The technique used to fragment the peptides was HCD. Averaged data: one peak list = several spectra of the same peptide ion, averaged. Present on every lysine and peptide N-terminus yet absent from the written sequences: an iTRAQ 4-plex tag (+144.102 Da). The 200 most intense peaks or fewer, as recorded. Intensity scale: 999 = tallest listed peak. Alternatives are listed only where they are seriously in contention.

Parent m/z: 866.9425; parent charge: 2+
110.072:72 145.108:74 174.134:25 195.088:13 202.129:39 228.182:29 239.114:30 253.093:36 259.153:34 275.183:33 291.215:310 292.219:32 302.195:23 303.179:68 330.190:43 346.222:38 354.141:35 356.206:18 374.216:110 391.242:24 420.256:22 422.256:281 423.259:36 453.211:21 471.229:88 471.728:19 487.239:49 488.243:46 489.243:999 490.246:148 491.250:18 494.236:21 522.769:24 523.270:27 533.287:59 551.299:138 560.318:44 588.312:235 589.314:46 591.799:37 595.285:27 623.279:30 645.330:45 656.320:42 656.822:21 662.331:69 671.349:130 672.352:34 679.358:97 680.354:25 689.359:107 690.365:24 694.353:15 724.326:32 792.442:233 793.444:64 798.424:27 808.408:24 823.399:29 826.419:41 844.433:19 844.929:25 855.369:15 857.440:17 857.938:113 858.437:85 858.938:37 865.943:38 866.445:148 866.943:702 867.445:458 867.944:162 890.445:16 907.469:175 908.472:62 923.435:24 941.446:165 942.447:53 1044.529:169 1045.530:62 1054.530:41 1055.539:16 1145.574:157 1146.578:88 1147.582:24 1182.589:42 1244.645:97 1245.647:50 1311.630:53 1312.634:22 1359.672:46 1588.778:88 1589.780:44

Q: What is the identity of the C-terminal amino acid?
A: Lysine, K.

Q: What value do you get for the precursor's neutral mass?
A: 1731.870 Da, the result of (m/z minus 1.00728) times 2.

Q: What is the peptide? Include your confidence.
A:
#1 GTADVTHDLQEMK 99%

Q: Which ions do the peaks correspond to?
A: imm. H = 110.072; intact tag = 145.108; a1+ = 174.134; b1+ = 202.129; internal TH = 239.114; internal HD = 253.093; a2+ = 275.183; y1+ = 291.215; y1+ iso1 = 292.219; b2+ = 303.179; a3+ = 346.222; internal THD = 354.141; b3-H2O+ = 356.206; b3+ = 374.216; y2+ = 422.256; y2+ iso1 = 423.259; internal DVTH = 453.211; b8++ = 471.229; b8++ iso1 = 471.728; b4+ = 489.243; b4+ iso1 = 490.246; b4+ iso2 = 491.250; internal HDLQ = 494.236; y7++ = 522.769; y7++ iso1 = 523.270; y3-H2O+ = 533.287; y3+ = 551.299; a5+ = 560.318; b5+ = 588.312; b5+ iso1 = 589.314; b10++ = 591.799; b11++ = 656.320; b11++ iso1 = 656.822; y4-NH3+ = 662.331; b6-H2O+ = 671.349; b6-H2O+ iso1 = 672.352; y4+ = 679.358; y4+ iso1 = 680.354; b6+ = 689.359; b6+ iso1 = 690.365; y5+ = 792.442; y5+ iso1 = 793.444; a7+ = 798.424; b7-H2O+ = 808.408; b7+ = 826.419; prec-H2O++ = 857.938; prec-H2O++ iso1 = 858.437; prec-H2O++ iso2 = 858.938; prec++ = 866.943; prec++ iso1 = 867.445; prec++ iso2 = 867.944; y6-NH3+ = 890.445; y6+ = 907.469; y6+ iso1 = 908.472; b8-H2O+ = 923.435; b8+ = 941.446; b8+ iso1 = 942.447; y7+ = 1044.529; y7+ iso1 = 1045.530; b9+ = 1054.530; b9+ iso1 = 1055.539; y8+ = 1145.574; y8+ iso1 = 1146.578; y8+ iso2 = 1147.582; b10+ = 1182.589; y9+ = 1244.645; y9+ iso1 = 1245.647; b11+ = 1311.630; b11+ iso1 = 1312.634; y10+ = 1359.672